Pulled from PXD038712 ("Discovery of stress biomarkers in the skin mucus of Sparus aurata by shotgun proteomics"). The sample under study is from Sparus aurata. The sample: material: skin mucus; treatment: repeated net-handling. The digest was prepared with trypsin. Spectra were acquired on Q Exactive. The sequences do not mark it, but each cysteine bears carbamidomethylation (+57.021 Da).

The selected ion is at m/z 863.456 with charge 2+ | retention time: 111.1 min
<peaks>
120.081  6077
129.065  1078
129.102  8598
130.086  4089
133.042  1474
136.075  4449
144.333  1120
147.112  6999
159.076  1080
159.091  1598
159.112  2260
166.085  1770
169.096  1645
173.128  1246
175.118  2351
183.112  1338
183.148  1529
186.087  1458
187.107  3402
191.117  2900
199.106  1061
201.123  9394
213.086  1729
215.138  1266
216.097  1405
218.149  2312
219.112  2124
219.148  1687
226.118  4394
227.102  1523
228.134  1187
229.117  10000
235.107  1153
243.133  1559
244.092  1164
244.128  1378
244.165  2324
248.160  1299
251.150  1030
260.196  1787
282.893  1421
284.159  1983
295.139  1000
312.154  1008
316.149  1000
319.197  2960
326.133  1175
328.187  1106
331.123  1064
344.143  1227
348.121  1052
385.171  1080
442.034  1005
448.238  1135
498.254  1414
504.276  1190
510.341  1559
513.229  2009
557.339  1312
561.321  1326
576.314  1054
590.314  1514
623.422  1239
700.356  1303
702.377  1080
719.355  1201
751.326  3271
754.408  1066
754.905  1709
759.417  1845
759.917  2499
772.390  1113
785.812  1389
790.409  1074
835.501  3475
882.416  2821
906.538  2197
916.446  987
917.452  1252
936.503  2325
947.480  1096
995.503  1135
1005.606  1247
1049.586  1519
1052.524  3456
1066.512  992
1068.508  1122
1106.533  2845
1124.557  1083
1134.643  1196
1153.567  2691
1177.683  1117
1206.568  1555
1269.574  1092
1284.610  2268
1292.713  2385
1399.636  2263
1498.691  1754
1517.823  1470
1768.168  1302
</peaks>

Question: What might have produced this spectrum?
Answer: AFSQDKIEFVLETAK
Assignment confidence: confident

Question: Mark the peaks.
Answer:
120.081,immonium F
129.102,y1-H2O
130.086,y1-NH3
147.112,y1
191.117,a2
201.123,y2-NH3
218.149,y2
219.112,b2
319.197,y3
331.123,int SQD
448.238,y4
561.321,y5
702.377,y12-NH3^2
754.408,y13^2
754.905,y13^2 13C
772.390,b7-H2O
790.409,b7
936.503,y8
1049.586,y9
1066.512,b9
1177.683,y10
1292.713,y11

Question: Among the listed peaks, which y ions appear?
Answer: y1, y2, y3, y4, y5, y8, y9, y10, y11 and y13.

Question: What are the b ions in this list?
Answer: b2, b7 and b9.

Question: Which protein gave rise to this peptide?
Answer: Cytosolic phospholipase A2 gamma-like (LOC115595921, A0A671V3E2), residues 565 to 579.